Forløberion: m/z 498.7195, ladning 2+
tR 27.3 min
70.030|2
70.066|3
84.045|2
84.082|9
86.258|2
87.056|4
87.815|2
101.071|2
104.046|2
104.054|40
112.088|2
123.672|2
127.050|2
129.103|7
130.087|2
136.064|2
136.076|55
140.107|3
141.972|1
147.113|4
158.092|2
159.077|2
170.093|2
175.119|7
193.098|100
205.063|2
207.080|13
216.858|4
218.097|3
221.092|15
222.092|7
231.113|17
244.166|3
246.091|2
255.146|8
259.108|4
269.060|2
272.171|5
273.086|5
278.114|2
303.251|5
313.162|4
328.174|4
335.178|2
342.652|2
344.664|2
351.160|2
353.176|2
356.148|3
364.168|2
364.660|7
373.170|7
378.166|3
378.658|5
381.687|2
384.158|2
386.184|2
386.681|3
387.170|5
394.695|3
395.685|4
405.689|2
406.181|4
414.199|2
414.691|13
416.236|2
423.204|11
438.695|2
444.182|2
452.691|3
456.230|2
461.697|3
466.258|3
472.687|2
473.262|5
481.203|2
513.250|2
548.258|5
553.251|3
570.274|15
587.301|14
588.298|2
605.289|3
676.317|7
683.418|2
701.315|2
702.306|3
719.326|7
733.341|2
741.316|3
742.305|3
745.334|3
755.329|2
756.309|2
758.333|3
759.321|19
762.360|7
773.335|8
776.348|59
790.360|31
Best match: GYGNRQNMG (confident, 99%)
Formula: C39H61N15O14S
Theoretical neutral mass: 995.4243 Da
Precursor error: +0.1 ppm
Explained intensity: 60%
Bonds covered: 6 of 8
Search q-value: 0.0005
Labelled peaks: 193.10 a2; 776.35 y7; 136.08 Imm-Y; 104.05 Imm-M; 790.36 b7; 759.32 y7-NH3; 221.09 b2; 207.08 y2; 773.34 b7-NH3; 676.32 b6; 762.36 a7; 719.33 y6; 387.17 b7-NH3(2+); 548.26 b5; 395.69 b7(2+); 87.06 Imm-N; 328.17 GNR internal; 702.31 y6-NH3; 461.70 y8-NH3(2+); 386.68 b7-H2O(2+); 218.10 NM-CO internal; 452.69 b8-NH3(2+); 605.29 y5; 246.09 NM internal; 278.11 b3; 112.09 Imm-R-NH3; 84.05 Imm-Q-NH3; 101.07 Imm-Q; 513.25 NRQN internal; 456.23 GNRQ internal

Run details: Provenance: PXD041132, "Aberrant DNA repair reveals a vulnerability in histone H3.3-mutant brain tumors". The sample was sourced from Homo sapiens. Sample conditions: strain: U2OS; material: cells (histone gel bands from total extract). Proteins were proteolysed with trypsin. Setup: Q Exactive HF, HCD.